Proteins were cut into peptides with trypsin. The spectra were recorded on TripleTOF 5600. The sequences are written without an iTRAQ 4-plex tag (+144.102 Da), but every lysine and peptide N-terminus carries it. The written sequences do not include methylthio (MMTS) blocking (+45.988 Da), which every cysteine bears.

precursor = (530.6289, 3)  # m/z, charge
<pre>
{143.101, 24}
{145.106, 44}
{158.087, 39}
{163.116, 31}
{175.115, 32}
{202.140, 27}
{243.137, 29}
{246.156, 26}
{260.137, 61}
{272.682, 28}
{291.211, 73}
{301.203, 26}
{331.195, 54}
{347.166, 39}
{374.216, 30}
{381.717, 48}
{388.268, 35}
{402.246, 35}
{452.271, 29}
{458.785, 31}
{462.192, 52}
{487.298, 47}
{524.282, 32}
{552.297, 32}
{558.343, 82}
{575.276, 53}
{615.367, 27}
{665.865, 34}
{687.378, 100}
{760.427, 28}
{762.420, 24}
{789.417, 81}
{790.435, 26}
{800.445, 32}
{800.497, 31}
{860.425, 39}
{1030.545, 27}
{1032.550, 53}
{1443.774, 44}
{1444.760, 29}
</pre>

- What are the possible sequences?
  DKEELEALQAR
Est. probability: 99%

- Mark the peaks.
  246.156 = y2; 260.137 = b1; 331.195 = b3++; 374.216 = y3; 487.298 = y4; 552.297 = b7++; 558.343 = y5; 665.865 = y10++; 687.378 = y6; 1032.550 = b6